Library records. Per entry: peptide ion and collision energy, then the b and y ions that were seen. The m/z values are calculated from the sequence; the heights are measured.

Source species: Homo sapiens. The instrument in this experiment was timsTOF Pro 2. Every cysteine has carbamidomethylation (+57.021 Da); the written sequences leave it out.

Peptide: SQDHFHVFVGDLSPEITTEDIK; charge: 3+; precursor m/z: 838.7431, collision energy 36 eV
468.184 14 b4
499.728 53 b8²⁺
504.266 17 y4
523.274 58 y9²⁺
549.262 49 b9²⁺
577.773 51 b10²⁺
635.286 100 b11²⁺
691.828 42 b12²⁺
735.344 53 b13²⁺
752.311 35 b6
819.446 38 y7
848.392 43 b15²⁺
851.379 44 b7
950.489 47 y17²⁺
1045.541 59 y9
1092.552 53 y19²⁺
1097.516 48 b9
1132.573 28 y10
1360.684 9 y12
1469.681 25 b13
1516.774 19 y14

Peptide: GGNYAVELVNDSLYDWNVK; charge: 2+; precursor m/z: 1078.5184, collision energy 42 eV
246.181 100 y2
360.224 67 y3
392.156 60 b4
463.194 42 b5
546.303 92 y4
562.262 51 b6
661.330 54 y5
691.305 60 b7
804.389 79 b8
824.394 46 y6
903.457 54 b9
1017.500 39 b10
1024.510 13 y8
1139.537 65 y9
1253.580 58 y10
1332.643 11 b13
1352.648 44 y11
1465.732 54 y12
1594.775 26 y13

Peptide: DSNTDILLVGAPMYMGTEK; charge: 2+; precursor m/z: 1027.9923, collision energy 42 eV
434.225 73 y4
533.184 56 b5
565.265 79 y5
646.268 100 b6
759.352 39 b7
872.436 82 b8
956.422 52 y8
971.504 33 b9
1027.459 61 y9
1028.526 32 b10
1084.480 40 y10
1099.563 54 b11
1183.549 90 y11
1296.633 23 y12
1409.717 56 y13
1522.801 29 y14

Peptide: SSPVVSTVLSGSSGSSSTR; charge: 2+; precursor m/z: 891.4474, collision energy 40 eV
371.193 83 b4
470.261 65 b5
681.316 49 y7
757.409 100 b8
768.348 82 y8
825.370 23 y9
870.493 45 b9
912.402 49 y10
1014.547 30 b11
1025.486 38 y11
1312.634 37 y14

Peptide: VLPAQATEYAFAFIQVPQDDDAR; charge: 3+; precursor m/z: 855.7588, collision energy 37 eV
246.156 16 y2
360.151 46 y6²⁺
361.183 28 y3
381.250 53 b4
408.678 21 y7²⁺
476.210 19 y4
509.308 13 b5
522.241 22 y9²⁺
578.783 29 y10²⁺
580.345 29 b6
591.237 12 y5
681.393 11 b7
719.295 28 y6
761.370 37 y13²⁺
810.436 26 b8
816.348 100 y7
915.417 34 y8
973.499 19 b9
993.466 14 y17²⁺
1043.475 37 y9
1044.536 37 b10
1128.532 10 y20²⁺
1156.559 11 y10
1177.058 40 y21²⁺
1191.604 37 b11
1262.642 16 b12
1303.628 36 y11
1374.665 8 y12
1409.710 23 b13
1650.853 19 b15